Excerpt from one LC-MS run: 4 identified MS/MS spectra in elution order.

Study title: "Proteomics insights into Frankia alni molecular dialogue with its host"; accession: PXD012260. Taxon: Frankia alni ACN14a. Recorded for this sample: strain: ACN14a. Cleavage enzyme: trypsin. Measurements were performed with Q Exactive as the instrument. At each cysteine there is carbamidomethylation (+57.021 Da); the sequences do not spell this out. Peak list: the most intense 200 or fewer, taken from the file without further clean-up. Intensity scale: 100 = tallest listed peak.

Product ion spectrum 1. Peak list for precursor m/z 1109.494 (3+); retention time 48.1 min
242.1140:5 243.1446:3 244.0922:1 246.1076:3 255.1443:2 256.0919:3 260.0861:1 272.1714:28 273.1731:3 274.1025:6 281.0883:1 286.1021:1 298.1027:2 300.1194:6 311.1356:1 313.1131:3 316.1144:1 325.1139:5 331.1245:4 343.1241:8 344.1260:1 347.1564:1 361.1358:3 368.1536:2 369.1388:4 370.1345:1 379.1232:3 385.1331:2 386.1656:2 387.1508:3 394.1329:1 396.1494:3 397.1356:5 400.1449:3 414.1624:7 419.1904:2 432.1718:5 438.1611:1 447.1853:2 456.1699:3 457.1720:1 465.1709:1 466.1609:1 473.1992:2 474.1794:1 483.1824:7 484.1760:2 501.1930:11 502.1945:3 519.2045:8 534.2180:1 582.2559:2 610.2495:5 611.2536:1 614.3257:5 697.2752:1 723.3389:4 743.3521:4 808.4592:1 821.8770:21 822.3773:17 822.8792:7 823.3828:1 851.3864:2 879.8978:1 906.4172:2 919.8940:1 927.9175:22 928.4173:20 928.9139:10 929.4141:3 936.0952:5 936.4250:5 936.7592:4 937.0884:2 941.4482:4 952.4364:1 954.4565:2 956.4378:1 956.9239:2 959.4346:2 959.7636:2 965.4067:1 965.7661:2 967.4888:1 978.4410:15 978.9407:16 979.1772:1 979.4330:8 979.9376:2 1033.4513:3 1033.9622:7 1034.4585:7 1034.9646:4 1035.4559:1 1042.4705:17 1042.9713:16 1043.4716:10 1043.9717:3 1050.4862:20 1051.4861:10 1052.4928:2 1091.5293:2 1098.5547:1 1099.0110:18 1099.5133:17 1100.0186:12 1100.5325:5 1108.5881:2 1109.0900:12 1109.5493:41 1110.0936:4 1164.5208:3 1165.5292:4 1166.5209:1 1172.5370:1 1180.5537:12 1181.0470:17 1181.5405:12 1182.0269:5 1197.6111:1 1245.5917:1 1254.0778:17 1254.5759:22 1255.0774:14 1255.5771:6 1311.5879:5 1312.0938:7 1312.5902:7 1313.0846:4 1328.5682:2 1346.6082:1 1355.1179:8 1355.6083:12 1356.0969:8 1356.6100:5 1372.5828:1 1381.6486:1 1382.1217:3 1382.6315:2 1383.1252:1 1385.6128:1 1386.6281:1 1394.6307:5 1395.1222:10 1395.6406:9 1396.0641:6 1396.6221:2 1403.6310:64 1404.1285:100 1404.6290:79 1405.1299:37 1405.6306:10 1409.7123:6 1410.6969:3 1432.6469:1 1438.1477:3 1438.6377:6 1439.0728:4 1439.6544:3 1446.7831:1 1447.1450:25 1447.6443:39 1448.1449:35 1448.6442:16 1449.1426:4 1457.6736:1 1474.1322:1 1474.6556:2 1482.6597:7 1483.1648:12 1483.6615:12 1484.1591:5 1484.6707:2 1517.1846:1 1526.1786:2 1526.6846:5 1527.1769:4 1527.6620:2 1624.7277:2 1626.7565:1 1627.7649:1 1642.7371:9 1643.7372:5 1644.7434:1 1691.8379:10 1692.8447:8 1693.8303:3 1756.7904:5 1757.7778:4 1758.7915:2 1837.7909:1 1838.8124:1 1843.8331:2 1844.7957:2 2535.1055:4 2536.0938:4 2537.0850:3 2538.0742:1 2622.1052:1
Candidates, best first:
#1 GDTSASPSDFYIQTPDGTRYDGSYENVEPR with an M+2 precursor: confident, 99%
PTMs: none
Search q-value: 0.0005
Source protein: DUF4352 domain-containing protein (FRAAL5104, Q0RFJ9)
Protein positions: 412-441
Protein's organism: Frankia alni
Fragment ions: 272.1714 (y2); 614.3257 (y5); 1050.4862 (y9); 1328.5682 (y11); 1642.7371 (y14); 821.8770 (y14^2); 927.9175 (y16^2); 978.4410 (y17^2); 1042.4705 (y18^2); 1099.0110 (y19^2); 1180.5537 (y20^2); 1254.0778 (y21^2); 1311.5879 (y22^2); 1355.1179 (y23^2); 1403.6310 (y24^2); 1447.1450 (y25^2); 1482.6597 (y26^2); 1526.1786 (y27^2); 274.1025 (b3); 361.1358 (b4); 432.1718 (b5); 519.2045 (b6); 255.1443 (y2-NH3); 1033.4513 (y9-NH3); 1624.7277 (y14-H2O); 1837.7909 (y16-NH3); 1033.9622 (y18-NH3^2); 1394.6307 (y24-H2O^2); 1395.1222 (y24-NH3^2); 1438.1477 (y25-H2O^2); 1438.6377 (y25-NH3^2); 1517.1846 (y27-H2O^2); 256.0919 (b3-H2O); 343.1241 (b4-H2O); 414.1624 (b5-H2O); 501.1930 (b6-H2O); 246.1076 (a3); 244.0922 (internal EN); 260.0861 (internal DGS); 300.1194 (internal PSD); 347.1564 (internal TSAS); 387.1508 (internal SPSD); 447.1853 (internal PSDF); 610.2495 (internal PSDFY); 723.3389 (internal PSDFYI); 273.1731 (y2+i); 344.1260 (b4-H2O+i); 502.1945 (b6-H2O+i); 611.2536 (internal PSDFY+i); 822.3773 (y14^2+i); 822.8792 (y14^2+2i); 823.3828 (y14^2+3i); 928.4173 (y16^2+i); 928.9139 (y16^2+2i); 929.4141 (y16^2+3i); 978.9407 (y17^2+i); 1034.4585 (y18-NH3^2+i); 1034.9646 (y18-NH3^2+2i); 1042.9713 (y18^2+i); 1043.4716 (y18^2+2i); 1043.9717 (y18^2+3i); 1051.4861 (y9+i); 1052.4928 (y9+2i); 1099.5133 (y19^2+i); 1100.0186 (y19^2+2i); 1181.0470 (y20^2+i); 1181.5405 (y20^2+2i); 1254.5759 (y21^2+i); 1255.0774 (y21^2+2i); 1255.5771 (y21^2+3i); 1312.0938 (y22^2+i); 1312.5902 (y22^2+2i); 1313.0846 (y22^2+3i); 1355.6083 (y23^2+i); 1404.1285 (y24^2+i); 1404.6290 (y24^2+2i); 1405.1299 (y24^2+3i); 1447.6443 (y25^2+i); 1448.1449 (y25^2+2i); 1448.6442 (y25^2+3i); 1483.1648 (y26^2+i); 1483.6615 (y26^2+2i); 1484.1591 (y26^2+3i); 1526.6846 (y27^2+i); 1527.1769 (y27^2+2i); 1643.7372 (y14+i); 1644.7434 (y14+2i)

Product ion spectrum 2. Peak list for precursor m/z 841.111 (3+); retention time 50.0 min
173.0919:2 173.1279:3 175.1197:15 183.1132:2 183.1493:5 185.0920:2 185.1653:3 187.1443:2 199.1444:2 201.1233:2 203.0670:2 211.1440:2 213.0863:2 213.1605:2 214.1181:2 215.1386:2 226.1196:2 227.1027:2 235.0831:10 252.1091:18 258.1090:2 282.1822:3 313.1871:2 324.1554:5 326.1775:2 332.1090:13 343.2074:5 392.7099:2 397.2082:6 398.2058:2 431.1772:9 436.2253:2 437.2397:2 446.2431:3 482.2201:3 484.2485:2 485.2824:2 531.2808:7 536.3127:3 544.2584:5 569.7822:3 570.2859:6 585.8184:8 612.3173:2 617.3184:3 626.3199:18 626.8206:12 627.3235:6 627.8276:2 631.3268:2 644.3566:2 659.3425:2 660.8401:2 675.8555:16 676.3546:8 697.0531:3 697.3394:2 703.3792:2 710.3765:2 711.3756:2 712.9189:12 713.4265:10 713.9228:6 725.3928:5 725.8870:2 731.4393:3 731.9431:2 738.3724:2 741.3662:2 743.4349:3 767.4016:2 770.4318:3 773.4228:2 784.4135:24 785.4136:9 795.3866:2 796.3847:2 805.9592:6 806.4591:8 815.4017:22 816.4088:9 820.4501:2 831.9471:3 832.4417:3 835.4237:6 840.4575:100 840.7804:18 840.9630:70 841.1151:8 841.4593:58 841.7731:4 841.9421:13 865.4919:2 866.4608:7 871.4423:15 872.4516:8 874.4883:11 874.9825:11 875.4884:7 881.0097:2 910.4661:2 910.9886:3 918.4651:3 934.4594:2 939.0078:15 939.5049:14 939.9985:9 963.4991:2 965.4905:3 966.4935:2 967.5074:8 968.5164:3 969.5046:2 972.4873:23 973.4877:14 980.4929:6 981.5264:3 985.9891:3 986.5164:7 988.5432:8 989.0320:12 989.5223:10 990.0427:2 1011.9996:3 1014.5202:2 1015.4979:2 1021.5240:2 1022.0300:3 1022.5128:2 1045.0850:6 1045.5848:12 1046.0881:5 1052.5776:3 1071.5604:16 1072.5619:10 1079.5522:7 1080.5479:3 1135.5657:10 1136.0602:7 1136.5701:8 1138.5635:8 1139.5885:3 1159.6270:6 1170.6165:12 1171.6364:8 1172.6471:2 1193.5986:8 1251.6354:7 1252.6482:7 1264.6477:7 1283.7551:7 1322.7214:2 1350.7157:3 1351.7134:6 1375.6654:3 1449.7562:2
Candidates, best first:
#1 TATAQRGEPPELVVVTSPASWPAR with an M+1 precursor: probable, 90%
PTMs: none
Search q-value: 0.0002
Source protein: Phosphate-binding protein of phosphate ABC transporter (FRAAL4942, Q0RG06)
Protein positions: 114-137
Protein's organism: Frankia alni
Fragment ions: 175.1197 (y1); 343.2074 (y3); 784.4135 (y7); 392.7099 (y7^2); 871.4423 (y8); 436.2253 (y8^2); 972.4873 (y9); 1071.5604 (y10); 1170.6165 (y11); 585.8184 (y11^2); 173.0919 (b2); 815.4017 (b8); 1138.5635 (b11); 569.7822 (b11^2); 1251.6354 (b12); 626.3199 (b12^2); 1350.7157 (b13); 675.8555 (b13^2); 1449.7562 (b14); 725.3928 (b14^2); 326.1775 (y3-NH3); 612.3173 (b6-NH3); 617.3184 (b12-H2O^2); 840.7804 (prec^3); 324.1554 (internal EPP); 437.2397 (internal PPEL); 536.3127 (internal PPELV); 570.2859 (b11^2+i); 626.8206 (b12^2+i); 627.3235 (b12^2+2i); 627.8276 (b12^2+3i); 676.3546 (b13^2+i); 785.4136 (y7+i); 816.4088 (b8+i); 841.1151 (prec^3+i); 872.4516 (y8+i); 973.4877 (y9+i); 1072.5619 (y10+i); 1252.6482 (b12+i); 1351.7134 (b13+i)

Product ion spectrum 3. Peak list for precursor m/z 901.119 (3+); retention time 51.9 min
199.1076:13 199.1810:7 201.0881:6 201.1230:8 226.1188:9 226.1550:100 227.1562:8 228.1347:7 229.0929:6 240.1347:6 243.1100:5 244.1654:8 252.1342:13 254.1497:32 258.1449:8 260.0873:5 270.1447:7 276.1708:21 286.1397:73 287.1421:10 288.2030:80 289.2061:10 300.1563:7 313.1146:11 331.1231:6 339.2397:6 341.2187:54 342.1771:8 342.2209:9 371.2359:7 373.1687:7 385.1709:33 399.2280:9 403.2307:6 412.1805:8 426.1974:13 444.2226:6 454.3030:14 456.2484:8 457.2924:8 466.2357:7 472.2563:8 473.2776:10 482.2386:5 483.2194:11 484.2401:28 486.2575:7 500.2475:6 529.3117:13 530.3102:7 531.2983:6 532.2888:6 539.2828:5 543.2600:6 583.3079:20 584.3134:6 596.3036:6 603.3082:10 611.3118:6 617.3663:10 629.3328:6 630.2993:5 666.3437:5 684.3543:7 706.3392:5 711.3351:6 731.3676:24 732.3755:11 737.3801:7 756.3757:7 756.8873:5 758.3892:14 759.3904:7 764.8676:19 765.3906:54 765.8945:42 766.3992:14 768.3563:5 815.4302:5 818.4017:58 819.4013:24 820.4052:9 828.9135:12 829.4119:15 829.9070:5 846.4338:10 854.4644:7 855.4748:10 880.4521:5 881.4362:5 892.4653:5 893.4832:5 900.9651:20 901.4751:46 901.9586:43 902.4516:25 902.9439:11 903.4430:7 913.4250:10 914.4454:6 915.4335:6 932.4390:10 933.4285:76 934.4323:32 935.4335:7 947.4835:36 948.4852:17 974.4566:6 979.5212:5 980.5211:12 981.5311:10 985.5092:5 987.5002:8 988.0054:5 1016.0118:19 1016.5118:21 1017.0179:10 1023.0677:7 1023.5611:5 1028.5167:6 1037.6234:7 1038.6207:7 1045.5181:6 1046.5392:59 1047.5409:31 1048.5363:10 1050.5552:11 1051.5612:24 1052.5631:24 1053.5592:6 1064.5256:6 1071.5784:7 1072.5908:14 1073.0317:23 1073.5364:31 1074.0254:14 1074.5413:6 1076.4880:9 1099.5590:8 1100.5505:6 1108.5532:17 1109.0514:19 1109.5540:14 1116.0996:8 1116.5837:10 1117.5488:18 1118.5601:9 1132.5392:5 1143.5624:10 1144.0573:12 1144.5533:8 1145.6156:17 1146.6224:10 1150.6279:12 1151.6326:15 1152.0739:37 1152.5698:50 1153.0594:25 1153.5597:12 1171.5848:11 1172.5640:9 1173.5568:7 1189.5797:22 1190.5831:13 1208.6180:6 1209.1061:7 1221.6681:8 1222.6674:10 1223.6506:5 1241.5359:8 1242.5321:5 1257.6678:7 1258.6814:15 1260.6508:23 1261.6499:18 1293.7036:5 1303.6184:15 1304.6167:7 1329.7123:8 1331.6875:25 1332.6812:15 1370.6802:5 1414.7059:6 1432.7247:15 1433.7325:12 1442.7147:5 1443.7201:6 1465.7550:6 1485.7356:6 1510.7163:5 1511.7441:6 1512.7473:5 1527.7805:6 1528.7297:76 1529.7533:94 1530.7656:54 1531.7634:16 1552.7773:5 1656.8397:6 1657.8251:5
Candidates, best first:
#1 GDLLSANGGIFKPQGEAIN[Deamidated]SGAAEDIR: confident, 99%
PTMs: deamidation on N19
Source protein: Malate dehydrogenase (mdh, Q0RE66)
Protein positions: 100-126
Protein's organism: Frankia alni
Fragment ions: 288.2030 (y2); 403.2307 (y3); 603.3082 (y5); 731.3676 (y7); 818.4017 (y8); 933.4285 (y9); 1117.5488 (y11); 1303.6184 (y13); 1528.7297 (y15); 764.8676 (y15^2); 828.9135 (y16^2); 987.5002 (y19^2); 1016.0118 (y20^2); 1073.0317 (y21^2); 1108.5532 (y22^2); 1152.0739 (y23^2); 1208.6180 (y24^2); 286.1397 (b3); 399.2280 (b4); 486.2575 (b5); 1510.7163 (y15-H2O); 1064.5256 (y21-NH3^2); 1143.5624 (y23-NH3^2); 539.2828 (b6-H2O); 711.3351 (b8-NH3); 768.3563 (b9-NH3); 880.4521 (b10-H2O); 881.4362 (b10-NH3); 258.1449 (a3); 228.1347 (internal GGI); 229.0929 (internal NGG); 243.1100 (internal ANG); 260.0873 (internal N[Deamidated]SG); 300.1563 (internal AIN[Deamidated]); 331.1231 (internal N[Deamidated]SGA); 342.1771 (internal NGGI); 412.1805 (internal PQGE); 483.2194 (internal PQGEA); 596.3036 (internal PQGEAI); 287.1421 (b3+i); 289.2061 (y2+i); 732.3755 (y7+i); 819.4013 (y8+i); 820.4052 (y8+2i); 829.4119 (y16^2+i); 829.9070 (y16^2+2i); 934.4323 (y9+i); 935.4335 (y9+2i); 988.0054 (y19^2+i); 1016.5118 (y20^2+i); 1017.0179 (y20^2+2i); 1073.5364 (y21^2+i); 1109.0514 (y22^2+i); 1109.5540 (y22^2+2i); 1118.5601 (y11+i); 1144.0573 (y23-NH3^2+i); 1144.5533 (y23-NH3^2+2i); 1152.5698 (y23^2+i); 1304.6167 (y13+i)

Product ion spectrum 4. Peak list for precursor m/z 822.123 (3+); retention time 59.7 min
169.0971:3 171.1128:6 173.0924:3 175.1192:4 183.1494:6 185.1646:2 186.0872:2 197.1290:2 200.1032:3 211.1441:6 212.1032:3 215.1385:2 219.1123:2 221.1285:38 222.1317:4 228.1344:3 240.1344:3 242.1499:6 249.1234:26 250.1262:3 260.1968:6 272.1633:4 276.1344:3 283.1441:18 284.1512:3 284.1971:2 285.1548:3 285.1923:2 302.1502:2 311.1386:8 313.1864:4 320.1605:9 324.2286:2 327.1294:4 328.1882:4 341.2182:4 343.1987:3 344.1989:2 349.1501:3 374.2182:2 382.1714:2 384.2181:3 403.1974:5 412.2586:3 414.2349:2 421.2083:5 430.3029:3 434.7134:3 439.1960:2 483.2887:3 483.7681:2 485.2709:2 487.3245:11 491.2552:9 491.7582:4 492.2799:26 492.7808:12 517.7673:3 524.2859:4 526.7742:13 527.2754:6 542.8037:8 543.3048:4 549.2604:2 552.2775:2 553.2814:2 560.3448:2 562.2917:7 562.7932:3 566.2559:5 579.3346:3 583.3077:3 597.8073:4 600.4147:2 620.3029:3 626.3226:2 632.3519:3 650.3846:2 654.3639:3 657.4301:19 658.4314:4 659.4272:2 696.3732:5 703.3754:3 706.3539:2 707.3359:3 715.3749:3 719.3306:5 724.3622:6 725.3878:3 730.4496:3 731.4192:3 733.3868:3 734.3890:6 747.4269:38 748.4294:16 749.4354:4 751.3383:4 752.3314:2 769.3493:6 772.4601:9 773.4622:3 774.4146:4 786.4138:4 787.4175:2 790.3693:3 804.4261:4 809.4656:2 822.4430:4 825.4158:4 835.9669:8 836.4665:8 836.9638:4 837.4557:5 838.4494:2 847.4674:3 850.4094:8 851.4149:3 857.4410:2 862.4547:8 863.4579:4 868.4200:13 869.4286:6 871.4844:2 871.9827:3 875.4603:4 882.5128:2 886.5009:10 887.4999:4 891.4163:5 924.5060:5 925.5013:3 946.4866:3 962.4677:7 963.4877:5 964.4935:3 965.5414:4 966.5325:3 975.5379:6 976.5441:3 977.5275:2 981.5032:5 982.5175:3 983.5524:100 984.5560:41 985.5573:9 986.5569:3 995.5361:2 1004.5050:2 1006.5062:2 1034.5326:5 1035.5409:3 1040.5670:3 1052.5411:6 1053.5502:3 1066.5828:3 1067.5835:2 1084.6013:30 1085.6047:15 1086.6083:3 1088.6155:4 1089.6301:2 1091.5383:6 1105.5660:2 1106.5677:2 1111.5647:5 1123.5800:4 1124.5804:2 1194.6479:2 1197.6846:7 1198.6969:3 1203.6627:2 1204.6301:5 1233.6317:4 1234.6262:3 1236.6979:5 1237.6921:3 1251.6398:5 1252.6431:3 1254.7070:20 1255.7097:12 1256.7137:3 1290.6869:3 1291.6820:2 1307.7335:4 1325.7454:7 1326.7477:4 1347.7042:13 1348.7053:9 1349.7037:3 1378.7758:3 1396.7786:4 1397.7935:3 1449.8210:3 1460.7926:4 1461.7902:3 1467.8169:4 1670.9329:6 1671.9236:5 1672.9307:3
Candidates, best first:
#1 YFAGLVAAPLLGSDLLDPAGHLRP with an M+1 precursor: probable, 90%
PTMs: none
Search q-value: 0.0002
Source protein: 3-(3-hydroxy-phenyl)propionate hydroxylase, FAD/NAD(P)-binding (FRAAL2325, Q0RNB5)
Protein positions: 542-565
Protein's organism: Frankia alni
Fragment ions: 579.3346 (y5); 747.4269 (y7); 374.2182 (y7^2); 862.4547 (y8); 975.5379 (y9); 1088.6155 (y10); 1203.6627 (y11); 1290.6869 (y12); 1347.7042 (y13); 1460.7926 (y14); 1670.9329 (y16); 835.9669 (y16^2); 871.4844 (y17^2); 311.1386 (b2); 382.1714 (b3); 439.1960 (b4); 552.2775 (b5); 283.1441 (a2); 524.2859 (a5); 553.2814 (b5+i); 748.4294 (y7+i); 749.4354 (y7+2i); 836.4665 (y16^2+i); 836.9638 (y16^2+2i); 863.4579 (y8+i); 871.9827 (y17^2+i); 976.5441 (y9+i); 1291.6820 (y12+i); 1348.7053 (y13+i); 1349.7037 (y13+2i); 1461.7902 (y14+i); 1671.9236 (y16+i); 1672.9307 (y16+2i)